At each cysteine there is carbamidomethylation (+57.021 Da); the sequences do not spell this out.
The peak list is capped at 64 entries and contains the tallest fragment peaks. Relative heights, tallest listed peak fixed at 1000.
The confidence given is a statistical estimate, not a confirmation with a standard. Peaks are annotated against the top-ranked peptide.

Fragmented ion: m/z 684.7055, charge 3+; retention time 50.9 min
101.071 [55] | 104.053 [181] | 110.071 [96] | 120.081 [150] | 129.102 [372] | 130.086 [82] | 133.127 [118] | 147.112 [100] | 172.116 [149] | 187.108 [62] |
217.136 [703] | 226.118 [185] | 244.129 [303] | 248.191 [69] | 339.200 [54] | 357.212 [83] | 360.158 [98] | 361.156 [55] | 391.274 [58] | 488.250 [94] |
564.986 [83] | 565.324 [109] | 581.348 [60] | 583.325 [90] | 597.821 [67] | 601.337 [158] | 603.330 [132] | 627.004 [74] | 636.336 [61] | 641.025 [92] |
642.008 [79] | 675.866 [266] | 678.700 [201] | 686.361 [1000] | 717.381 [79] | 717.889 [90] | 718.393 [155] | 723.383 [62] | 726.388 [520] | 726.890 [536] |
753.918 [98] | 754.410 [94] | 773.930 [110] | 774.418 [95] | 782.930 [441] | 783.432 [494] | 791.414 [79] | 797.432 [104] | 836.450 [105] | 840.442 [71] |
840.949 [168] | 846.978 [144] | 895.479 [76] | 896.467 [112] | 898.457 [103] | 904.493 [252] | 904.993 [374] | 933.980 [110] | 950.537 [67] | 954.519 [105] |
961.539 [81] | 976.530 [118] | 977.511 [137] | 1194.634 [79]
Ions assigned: y1 +K (147.112), y7 (723.383), y9 +PR (976.530), y11 +FA (1194.634), y11++ (597.821), y13++ +GV (675.866), y14++ +T (726.388), y15++ +L (782.930), y16++ +K (846.978), y16+++ (564.986), y17++ +D (904.493), y17+++ (603.330), y18+++ +L (641.025), b3 +MLD (360.158), b4 +K (488.250), b5 +L (601.337), b16++ (836.450), y1-H2O (129.102), y1-NH3 (130.086), y14-H2O++ (717.381), y15-H2O++ (773.930), y15-NH3++ (774.418), y17-H2O++ (895.479), b5-H2O (583.325), a2 (217.136), parent-H2O+++ (678.700), int. DK (244.129), int. LDK (357.212), imm. M (104.053), imm. H (110.071), imm. F (120.081), y16+++ iso1 (565.324), y14-H2O++ iso1 (717.889), y14-H2O++ iso2 (718.393), y14++ iso1 (726.890), y15++ iso1 (783.432), y17++ iso1 (904.993)
Possible peptides: {"MLDKLTGVFAPRPSTGPHK": "very high"}
Precursor error: -1.9 ppm; Explained intensity: 68%; Bonds covered: 11 of 18; Measured neutral mass: 2051.095 Da; Order taken from the database: G7-V8, F9-A10, P11-R12, P13-G16, P17-H18

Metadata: Sample origin: Homo sapiens. The sample: extract: whole proteome; method: triplex SILAC (light/medium/heavy), basic reversed-phase fractionation, Q Exactive; silac mix: light lenalidomide 1 uM, medium lenalidomide 10 uM, heavy DMSO; fraction: 09. Note that fragmentation was by HCD.